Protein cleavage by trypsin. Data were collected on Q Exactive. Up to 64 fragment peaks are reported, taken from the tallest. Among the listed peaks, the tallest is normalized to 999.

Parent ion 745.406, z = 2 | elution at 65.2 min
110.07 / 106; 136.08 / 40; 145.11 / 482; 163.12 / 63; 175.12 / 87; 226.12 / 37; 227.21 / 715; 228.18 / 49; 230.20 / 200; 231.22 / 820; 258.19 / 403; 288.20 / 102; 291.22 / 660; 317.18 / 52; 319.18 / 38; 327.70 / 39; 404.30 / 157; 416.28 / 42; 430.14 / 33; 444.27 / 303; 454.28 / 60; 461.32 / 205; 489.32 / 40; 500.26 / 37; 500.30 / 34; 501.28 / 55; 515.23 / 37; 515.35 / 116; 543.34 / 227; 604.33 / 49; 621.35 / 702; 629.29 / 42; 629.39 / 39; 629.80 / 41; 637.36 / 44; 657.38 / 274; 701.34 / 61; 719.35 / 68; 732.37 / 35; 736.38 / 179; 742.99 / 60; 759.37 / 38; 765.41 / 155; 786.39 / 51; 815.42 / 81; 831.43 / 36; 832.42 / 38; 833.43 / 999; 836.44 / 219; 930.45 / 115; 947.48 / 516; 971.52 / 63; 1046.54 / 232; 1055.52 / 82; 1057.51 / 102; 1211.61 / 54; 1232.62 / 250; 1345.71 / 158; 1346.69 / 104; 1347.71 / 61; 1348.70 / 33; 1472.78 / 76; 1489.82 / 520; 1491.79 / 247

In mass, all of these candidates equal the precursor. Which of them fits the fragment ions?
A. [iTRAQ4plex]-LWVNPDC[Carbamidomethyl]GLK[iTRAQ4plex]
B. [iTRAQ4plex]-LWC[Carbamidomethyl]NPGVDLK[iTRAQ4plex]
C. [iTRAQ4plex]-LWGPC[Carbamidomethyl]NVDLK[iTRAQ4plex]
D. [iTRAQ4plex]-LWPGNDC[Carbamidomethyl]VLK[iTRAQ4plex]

Chosen: A ([iTRAQ4plex]-LWVNPDC[Carbamidomethyl]GLK[iTRAQ4plex]).

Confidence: confident, 99%
Annotation: 145.11 -> cleaved tag; 230.20 -> a1; 258.19 -> b1; 291.22 -> y1; 404.30 -> y2; 416.28 -> a2; 430.14 -> int. PDC[Carbamidomethyl]G; 444.27 -> b2; 461.32 -> y3; 515.35 -> a3; 543.34 -> b3; 604.33 -> y4-NH3; 621.35 -> y4; 629.39 -> a4; 657.38 -> b4; 719.35 -> y5-NH3; 736.38 -> y5; 815.42 -> y6-H2O; 833.43 -> y6; 930.45 -> y7-NH3; 947.48 -> y7; 1046.54 -> y8; 1232.62 -> y9; 1489.82 -> p